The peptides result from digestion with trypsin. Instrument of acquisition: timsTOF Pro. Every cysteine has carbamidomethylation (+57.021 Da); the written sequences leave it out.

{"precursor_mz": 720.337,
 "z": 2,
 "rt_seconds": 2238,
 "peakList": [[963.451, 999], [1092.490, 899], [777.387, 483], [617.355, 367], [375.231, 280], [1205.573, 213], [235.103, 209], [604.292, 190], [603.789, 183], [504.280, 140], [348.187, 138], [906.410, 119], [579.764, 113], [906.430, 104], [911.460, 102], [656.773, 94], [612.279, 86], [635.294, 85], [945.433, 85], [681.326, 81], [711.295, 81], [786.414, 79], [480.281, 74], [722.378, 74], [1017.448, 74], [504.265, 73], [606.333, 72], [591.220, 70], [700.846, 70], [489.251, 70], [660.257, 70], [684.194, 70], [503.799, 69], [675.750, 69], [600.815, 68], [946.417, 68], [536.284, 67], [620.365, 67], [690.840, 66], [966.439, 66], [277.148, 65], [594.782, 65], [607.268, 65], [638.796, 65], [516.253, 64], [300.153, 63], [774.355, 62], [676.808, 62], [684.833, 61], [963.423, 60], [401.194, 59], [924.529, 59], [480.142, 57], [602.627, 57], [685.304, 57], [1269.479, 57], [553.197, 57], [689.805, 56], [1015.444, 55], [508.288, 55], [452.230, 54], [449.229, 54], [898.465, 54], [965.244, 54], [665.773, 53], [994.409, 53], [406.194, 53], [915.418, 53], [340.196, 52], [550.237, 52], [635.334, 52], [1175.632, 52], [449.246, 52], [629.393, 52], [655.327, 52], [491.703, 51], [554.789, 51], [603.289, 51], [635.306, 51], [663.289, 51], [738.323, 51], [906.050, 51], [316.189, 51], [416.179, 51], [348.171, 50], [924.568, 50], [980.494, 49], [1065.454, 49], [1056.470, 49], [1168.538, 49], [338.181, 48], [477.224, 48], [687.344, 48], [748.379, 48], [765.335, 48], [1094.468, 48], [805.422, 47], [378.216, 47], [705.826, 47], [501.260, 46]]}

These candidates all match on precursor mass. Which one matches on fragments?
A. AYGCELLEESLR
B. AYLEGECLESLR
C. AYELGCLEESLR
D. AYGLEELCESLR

B, peptide AYLEGECLESLR. The matched b and y ions number 6 for A, 13 for B, 8 for C and 9 for D.

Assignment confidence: 0.90
Competing matches: AYLEGECLESIR [0.05]
Annotated peaks (best match): 963.451 = y_8; 1092.490 = y_9; 777.387 = y_6; 617.355 = y_5; 375.231 = y_3; 1205.573 = y_10; 235.103 = b_2; 504.280 = y_4; 348.187 = b_3; 906.430 = y_7; 945.433 = y_8-H2O; 946.417 = y_8-NH3; 594.782 = y_10-NH3++; 300.153 = internal LEG; 684.833 = y_11++; 406.194 = internal YLE; 603.289 = y_10++; 663.289 = b_6; 1065.454 = b_9; 477.224 = b_4